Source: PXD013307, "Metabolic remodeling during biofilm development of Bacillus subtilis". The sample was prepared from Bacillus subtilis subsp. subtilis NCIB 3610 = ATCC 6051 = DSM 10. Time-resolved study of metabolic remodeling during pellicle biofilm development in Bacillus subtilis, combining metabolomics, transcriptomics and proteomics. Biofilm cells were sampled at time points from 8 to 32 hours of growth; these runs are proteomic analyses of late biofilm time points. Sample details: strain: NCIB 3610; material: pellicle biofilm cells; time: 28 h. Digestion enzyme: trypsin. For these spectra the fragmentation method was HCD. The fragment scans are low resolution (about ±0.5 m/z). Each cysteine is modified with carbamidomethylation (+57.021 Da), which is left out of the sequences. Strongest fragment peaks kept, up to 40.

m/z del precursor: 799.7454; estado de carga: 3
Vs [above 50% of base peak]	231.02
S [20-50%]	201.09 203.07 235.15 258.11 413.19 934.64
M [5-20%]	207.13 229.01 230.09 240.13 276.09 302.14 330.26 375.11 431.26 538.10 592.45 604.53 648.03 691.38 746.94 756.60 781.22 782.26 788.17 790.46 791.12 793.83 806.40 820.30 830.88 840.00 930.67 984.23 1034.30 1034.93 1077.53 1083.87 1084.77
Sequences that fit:
* TEVTVTKVEDRDTVGTQYVEK | confident
Modified residues: none; Formula: C102H169N27O39; Calculated mass: 2396.2071 Da; Error: +3.0 ppm; Backbone bonds with an ion: 8 of 20; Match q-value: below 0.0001; Source protein: Uncharacterized protein YxkC (yxkC, P94356); Measured neutral mass: 2396.214 Da; Residues the ladder does not order: T1-E2, T6-K7, V8-Q17, E20-K21
What each peak is: 231.02: b2 | 203.07: a2 | 934.64: y16 2+ | 413.19: b4-H2O or y7 2+ | 258.11: y2-H2O | 431.26: b4 | 330.26: b3 | 375.11: y3 | 1034.93: y18 2+ | 276.09: y2 | 930.67: b17 2+ | 538.10: y4 | 1083.87: y19 2+ | 820.30: y14 2+ | 302.14: a3 | 984.23: y17 2+ | 793.83: precursor-H2O 3+ | 806.40: y7-H2O